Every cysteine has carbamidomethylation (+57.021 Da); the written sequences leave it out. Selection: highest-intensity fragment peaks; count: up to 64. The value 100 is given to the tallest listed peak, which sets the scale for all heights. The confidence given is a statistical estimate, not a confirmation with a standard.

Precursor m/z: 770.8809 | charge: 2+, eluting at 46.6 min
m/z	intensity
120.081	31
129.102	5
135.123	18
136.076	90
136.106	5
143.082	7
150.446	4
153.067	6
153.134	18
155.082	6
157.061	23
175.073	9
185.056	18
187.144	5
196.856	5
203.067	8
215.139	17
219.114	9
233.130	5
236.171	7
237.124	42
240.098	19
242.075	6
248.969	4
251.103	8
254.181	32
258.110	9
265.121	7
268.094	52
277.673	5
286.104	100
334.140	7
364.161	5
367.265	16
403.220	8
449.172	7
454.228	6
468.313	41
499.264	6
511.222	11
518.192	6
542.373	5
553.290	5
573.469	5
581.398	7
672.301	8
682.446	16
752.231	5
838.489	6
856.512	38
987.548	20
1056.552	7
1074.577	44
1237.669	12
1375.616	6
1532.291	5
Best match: DSTYSMSSTLTLTK[Label:13C(6)]
P(correct): 99%
Modifications: a heavy SILAC label on K14
Elemental formula: C58[13C]6H107N15O26S
Mass error: +2.5 ppm
Matched intensity: 66%
Bonds covered: 10 of 13
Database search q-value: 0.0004
Observed mass: 1539.747 Da
Annotation:
ion	m/z
y1	153.134
y2	254.181
y3	367.265
y4	468.313
y5	581.398
y6	682.446
y8	856.512
y9	987.548
y10	1074.577
b2	203.067
y1-H2O	135.123
y1-NH3	136.106
y2-H2O	236.171
b2-H2O	185.056
b3-H2O	286.104
b4-H2O	449.172
a2	175.073
internal TL-CO	187.144
internal TL	215.139
internal TY-CO	237.124
internal YS	251.103
internal TY	265.121
internal STLT	403.220
imm(Y)	136.076

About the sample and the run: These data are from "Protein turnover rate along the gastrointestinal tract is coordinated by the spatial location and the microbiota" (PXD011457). Organism(s): Mus musculus. Protein cleavage by trypsin. Precursor fragmentation: HCD.